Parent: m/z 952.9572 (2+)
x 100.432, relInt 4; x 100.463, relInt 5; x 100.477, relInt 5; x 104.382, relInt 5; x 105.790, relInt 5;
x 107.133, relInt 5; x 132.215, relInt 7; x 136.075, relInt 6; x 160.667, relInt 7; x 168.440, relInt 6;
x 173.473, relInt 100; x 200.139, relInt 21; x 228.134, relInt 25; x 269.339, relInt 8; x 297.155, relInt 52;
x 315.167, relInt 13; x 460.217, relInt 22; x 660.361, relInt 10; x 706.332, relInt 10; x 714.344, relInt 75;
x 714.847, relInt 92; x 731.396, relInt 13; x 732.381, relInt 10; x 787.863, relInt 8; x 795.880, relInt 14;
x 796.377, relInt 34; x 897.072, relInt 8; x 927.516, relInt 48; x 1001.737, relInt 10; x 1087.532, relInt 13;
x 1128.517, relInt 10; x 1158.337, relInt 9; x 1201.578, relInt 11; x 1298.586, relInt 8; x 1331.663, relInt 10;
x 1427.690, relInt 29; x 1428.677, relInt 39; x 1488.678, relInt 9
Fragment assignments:
660.361 y6+
731.396 y7+
927.516 y9+
1087.532 y10+
1201.578 y11+
1427.690 y13+
714.344 y13++
795.880 y14++
228.134 b2+
315.167 b3+
297.155 b3-H2O+
460.217 b4-H2O+
200.139 a2+
136.075 immonium Y
714.847 y13++ isotope
Possible peptides: {"NLSYPENC[+57.0215]PVAEAEALK": 0.99}
Modified residues: carbamidomethylation on C8
Precursor error: +0.7 ppm
Matched intensity: 58%
Bonds covered: 8 of 16
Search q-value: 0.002
Observed mass: 1903.900 Da
Order taken from the database: N1-L2, P5-E6, P9-V10, E12-K17

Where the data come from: Sample origin: Schizosaccharomyces japonicus. Recorded for this sample: material: vegetative cells; genotype: Pab2-TurboID fusion; treatment: bait: Pab2-TurboID proximity labeling; extract: streptavidin enrichment of biotinylated proteins. Proteolytic enzyme: trypsin. Run on Orbitrap Fusion, fragmented with HCD.